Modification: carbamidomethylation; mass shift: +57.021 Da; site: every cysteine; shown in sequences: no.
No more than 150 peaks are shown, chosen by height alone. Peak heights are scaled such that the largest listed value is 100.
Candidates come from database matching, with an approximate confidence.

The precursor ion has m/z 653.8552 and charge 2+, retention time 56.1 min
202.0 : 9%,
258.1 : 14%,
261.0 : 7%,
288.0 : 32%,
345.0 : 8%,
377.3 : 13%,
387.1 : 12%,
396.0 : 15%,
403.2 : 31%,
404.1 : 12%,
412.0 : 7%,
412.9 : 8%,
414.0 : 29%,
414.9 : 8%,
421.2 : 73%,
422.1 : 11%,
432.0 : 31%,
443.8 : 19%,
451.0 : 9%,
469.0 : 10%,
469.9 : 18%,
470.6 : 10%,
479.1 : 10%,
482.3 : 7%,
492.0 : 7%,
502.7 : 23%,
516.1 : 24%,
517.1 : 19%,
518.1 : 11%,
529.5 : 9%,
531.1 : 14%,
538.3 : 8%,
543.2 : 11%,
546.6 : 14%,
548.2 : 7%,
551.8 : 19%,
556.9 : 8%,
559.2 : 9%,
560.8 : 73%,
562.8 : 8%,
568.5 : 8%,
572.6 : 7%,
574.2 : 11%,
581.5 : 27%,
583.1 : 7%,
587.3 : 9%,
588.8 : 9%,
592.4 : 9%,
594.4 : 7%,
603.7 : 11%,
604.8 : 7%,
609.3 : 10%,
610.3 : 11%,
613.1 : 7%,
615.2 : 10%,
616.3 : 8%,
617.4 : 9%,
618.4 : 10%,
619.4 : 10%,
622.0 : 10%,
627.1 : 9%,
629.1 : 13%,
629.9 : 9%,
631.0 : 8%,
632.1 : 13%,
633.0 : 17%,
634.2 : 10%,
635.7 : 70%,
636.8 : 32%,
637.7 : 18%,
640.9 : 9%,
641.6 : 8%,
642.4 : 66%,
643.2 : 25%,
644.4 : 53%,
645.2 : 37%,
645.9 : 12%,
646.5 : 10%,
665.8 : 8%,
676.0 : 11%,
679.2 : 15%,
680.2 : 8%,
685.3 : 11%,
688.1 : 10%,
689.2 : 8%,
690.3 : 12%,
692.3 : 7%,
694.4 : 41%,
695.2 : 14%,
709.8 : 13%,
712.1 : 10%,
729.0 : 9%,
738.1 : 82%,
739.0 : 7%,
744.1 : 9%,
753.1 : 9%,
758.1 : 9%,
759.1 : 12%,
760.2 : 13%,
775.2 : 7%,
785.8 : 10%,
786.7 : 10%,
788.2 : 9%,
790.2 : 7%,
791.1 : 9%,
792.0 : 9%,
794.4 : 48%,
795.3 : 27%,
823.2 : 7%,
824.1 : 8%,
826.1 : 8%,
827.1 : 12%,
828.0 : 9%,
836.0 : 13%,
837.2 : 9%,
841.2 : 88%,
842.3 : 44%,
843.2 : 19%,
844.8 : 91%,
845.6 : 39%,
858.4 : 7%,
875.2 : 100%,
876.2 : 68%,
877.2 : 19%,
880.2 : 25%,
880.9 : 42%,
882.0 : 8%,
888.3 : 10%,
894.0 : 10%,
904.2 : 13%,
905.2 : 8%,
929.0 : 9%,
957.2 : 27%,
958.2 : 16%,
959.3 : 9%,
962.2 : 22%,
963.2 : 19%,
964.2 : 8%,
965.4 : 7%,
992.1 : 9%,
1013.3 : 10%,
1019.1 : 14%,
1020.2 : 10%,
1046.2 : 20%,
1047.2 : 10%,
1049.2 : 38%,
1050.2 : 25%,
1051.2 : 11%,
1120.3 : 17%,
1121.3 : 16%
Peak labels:
* 288.0 = y_2
* 403.2 = y_3
* 516.1 = y_4
* 679.2 = y_5
* 875.2 = y_7
* 1049.2 = y_9
* 258.1 = b_3
* 345.0 = b_4
* 432.0 = b_5
* 904.2 = b_9
* 858.4 = y_7-17
* 414.0 = b_5-18
* 644.4 = parent-18^2
* 414.9 = b_5-18+i
* 680.2 = y_5+i
* 876.2 = y_7+i
* 905.2 = b_9+i
* 1050.2 = y_9+i
First choice: SGISSPVYIDLR
How sure: near certain, 99%
Monoisotopic mass: 1305.6929 Da
Error: +2.3 ppm
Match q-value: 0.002

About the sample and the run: Proteolytic enzyme: trypsin. The peptide ions were fragmented by CID. Low-resolution MS/MS; allow 0.5 m/z on fragment masses.